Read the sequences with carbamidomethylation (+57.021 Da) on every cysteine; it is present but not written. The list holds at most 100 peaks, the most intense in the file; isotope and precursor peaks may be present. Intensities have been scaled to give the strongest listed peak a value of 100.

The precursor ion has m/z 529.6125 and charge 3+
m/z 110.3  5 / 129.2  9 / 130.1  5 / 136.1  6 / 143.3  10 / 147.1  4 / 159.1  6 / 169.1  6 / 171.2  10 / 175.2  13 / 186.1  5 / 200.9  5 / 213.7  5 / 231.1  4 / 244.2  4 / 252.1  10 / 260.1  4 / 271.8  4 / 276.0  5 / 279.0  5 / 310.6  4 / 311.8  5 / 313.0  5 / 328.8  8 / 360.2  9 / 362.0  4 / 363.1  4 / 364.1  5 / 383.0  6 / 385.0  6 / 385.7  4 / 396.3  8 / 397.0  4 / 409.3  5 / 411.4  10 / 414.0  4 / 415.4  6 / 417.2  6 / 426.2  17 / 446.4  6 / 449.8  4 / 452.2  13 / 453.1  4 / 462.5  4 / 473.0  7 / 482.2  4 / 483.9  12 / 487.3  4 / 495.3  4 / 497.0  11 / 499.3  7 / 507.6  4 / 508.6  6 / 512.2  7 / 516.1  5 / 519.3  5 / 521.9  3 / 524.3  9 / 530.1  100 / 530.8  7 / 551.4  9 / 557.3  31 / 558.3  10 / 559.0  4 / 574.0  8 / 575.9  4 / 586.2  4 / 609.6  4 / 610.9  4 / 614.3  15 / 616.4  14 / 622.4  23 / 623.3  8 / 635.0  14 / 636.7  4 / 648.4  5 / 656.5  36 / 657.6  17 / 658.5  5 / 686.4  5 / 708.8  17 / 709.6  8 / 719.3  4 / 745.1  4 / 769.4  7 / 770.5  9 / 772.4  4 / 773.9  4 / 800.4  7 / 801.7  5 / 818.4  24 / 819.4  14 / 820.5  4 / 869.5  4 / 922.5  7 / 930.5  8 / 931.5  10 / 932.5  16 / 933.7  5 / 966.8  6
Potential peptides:
  VAADHGAPVIVMHNR, probability 0.99
Modifications: none
Monoisotopic mass: 1585.8147 Da
Error: +0.6 ppm
Intensity explained: 31%
Bond coverage: 9 of 14
Order not fixed by the main ion series: A3-A7, H13-N14
Assigned peaks:
110.3  Imm-H
171.2  b2
175.2  y1
311.8  b7++
360.2  b8++
426.2  y3
497.0  y14+++
557.3  y4
558.3  y4 isotope
622.4  b7
623.3  b7 isotope
656.5  y5
657.6  y5 isotope
708.8  y13++
719.3  b8
769.4  y6
818.4  b9
819.4  b9 isotope
931.5  b10

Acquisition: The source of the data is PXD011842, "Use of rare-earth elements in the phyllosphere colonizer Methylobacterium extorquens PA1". The material is from Methylorubrum extorquens PA1. Sample details: strain: PA1; material: bacterial cells. The digestion used trypsin. Tandem mass spectra were obtained on Orbitrap Fusion by means of HCD fragmentation. Fragment masses are of low resolution, good to about 0.5 m/z.